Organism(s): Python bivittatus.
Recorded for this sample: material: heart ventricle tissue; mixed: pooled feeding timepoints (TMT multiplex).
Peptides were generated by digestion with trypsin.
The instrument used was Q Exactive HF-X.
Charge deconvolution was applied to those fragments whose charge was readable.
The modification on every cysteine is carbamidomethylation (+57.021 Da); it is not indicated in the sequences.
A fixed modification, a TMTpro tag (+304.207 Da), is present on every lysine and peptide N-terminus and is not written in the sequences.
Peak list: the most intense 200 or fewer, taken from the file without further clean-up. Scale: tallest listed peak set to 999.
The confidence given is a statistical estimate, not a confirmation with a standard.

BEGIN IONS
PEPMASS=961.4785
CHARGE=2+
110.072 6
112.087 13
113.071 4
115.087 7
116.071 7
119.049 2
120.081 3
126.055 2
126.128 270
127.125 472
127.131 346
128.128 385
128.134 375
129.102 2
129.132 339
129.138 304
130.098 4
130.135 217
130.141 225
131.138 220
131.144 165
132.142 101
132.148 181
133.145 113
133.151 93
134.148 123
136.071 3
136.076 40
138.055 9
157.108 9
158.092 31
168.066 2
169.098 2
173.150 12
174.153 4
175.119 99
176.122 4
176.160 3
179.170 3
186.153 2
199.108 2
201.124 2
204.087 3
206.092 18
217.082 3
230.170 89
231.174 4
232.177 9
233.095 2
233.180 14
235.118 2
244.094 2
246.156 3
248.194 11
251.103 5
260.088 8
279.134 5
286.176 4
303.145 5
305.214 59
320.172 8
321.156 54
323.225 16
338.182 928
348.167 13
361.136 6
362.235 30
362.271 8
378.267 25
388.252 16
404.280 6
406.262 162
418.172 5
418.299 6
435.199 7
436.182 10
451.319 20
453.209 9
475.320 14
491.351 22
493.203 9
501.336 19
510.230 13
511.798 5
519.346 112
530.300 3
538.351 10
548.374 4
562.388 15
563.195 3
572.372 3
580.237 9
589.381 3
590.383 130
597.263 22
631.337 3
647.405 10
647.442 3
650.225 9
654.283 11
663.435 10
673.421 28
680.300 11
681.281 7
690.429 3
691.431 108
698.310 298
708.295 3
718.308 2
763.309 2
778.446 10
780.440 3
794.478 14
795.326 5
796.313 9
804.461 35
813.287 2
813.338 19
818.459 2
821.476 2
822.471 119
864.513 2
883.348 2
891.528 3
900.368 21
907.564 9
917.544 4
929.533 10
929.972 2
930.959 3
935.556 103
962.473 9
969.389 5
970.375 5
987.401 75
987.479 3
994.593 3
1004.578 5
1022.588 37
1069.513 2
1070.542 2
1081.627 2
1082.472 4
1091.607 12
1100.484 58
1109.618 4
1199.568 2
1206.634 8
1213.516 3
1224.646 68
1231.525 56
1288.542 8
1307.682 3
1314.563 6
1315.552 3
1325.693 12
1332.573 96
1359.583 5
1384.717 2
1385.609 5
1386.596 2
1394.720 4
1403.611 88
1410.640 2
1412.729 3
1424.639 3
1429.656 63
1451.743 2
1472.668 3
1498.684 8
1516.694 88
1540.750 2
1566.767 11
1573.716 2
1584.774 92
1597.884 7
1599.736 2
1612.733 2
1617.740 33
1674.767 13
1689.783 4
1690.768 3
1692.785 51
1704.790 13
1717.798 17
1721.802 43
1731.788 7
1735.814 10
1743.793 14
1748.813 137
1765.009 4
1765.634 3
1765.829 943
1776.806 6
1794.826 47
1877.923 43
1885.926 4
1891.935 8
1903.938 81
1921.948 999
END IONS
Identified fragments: 175.119 (y1), 338.182 (y2), 453.209 (y3), 510.230 (y4), 597.263 (y5), 698.310 (y6), 813.338 (y7), 900.368 (y8), 987.401 (y9), 1100.484 (y10), 1231.525 (y11), 1332.573 (y12), 1403.611 (y13), 1516.694 (y14), 406.262 (b1), 519.346 (b2), 590.383 (b3), 691.431 (b4), 822.471 (b5), 935.556 (b6), 1022.588 (b7), 1109.618 (b8), 1224.646 (b9), 1325.693 (b10), 1412.729 (b11), 1584.774 (b13), 157.108 (y1-H2O), 158.092 (y1-NH3), 320.172 (y2-H2O), 321.156 (y2-NH3), 435.199 (y3-H2O), 436.182 (y3-NH3), 493.203 (y4-NH3), 580.237 (y5-NH3), 680.300 (y6-H2O), 681.281 (y6-NH3), 795.326 (y7-H2O), 796.313 (y7-NH3), 883.348 (y8-NH3), 969.389 (y9-H2O), 970.375 (y9-NH3), 1082.472 (y10-H2O), 1213.516 (y11-H2O), 1314.563 (y12-H2O), 1385.609 (y13-H2O), 1498.684 (y14-H2O), 501.336 (b2-H2O), 572.372 (b3-H2O), 673.421 (b4-H2O), 804.461 (b5-H2O), 917.544 (b6-H2O), 1004.578 (b7-H2O), 1091.607 (b8-H2O), 1206.634 (b9-H2O), 1307.682 (b10-H2O), 1394.720 (b11-H2O), 1451.743 (b12-H2O), 1566.767 (b13-H2O), 378.267 (a1), 491.351 (a2), 562.388 (a3), 663.435 (a4), 794.478 (a5), 907.564 (a6), 994.593 (a7), 1081.627 (a8), 1921.948 (prec), 201.124 (int(IS)), 217.082 (int(DT)), 233.095 (int(TM)), 260.088 (int(SGD)), 286.176 (int(LAT)), 361.136 (int(DTSG)), 112.087 (imm. R-NH3), 136.076 (imm. Y), 305.214 (intact tag), 126.128 (reporter ion), 127.125 (reporter ion), 127.131 (reporter ion), 128.128 (reporter ion), 128.134 (reporter ion), 129.132 (reporter ion), 129.138 (reporter ion), 130.135 (reporter ion), 130.141 (reporter ion), 131.138 (reporter ion), 131.144 (reporter ion), 132.142 (reporter ion), 132.148 (reporter ion), 133.145 (reporter ion), 133.151 (reporter ion), 134.148 (reporter ion), 176.122 (y1 13C)
Likeliest peptide: TLATMISSDTSGDYR
Assignment confidence: almost certain, 99%
Modified residues: only the fixed ones | Molecular formula: C74[13C]7H133N19[15N]2O30S | Calculated monoisotopic mass: 1920.9423 Da | Precursor mass error: +0.1 ppm | Intensity explained: 80% | Bonds covered: 14 of 14 | Protein: Annexin (ANXA7, A0A9F2REH5) | Measured neutral mass: 1920.942 Da